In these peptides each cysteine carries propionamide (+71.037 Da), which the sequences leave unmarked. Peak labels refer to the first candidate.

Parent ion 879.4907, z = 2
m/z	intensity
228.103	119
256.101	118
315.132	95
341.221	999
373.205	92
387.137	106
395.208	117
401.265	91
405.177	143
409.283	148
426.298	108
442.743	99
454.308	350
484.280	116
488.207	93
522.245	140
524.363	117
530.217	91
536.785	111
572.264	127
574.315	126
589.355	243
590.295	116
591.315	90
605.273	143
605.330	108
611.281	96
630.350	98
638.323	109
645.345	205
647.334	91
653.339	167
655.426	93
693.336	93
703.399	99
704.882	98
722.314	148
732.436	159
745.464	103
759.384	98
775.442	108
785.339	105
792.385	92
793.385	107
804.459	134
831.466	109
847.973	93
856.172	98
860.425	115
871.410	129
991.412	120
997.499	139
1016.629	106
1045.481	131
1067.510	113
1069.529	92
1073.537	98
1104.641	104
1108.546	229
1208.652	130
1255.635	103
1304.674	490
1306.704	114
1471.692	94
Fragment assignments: 341.221 (b3), 1304.674 (y11), 454.308 (b4), 589.355 (y5), 1108.546 (y9), 703.399 (y6)
Plausible peptides: {"IINLPVEEFNELLSK": 0.90}
Modified residues: none; Elemental formula: C81H132N18O25; Calculated monoisotopic mass: 1756.9611 Da; Explained intensity: 27%; Bond coverage: 5 of 14; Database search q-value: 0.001; Protein match: Endoplasmic reticulum membrane sensor NFE2L1 (NFE2L1, Q14494); Location: 630-644; Precursor neutral mass: 1756.967 Da; Stretches of unproven order: I1-N3, P5-V6, E7-F9, E11-K15

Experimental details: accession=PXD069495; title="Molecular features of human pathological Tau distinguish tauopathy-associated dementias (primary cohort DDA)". Sample organism: Homo sapiens. Protein digestion was performed with trypsin. Instrument: timsTOF Pro.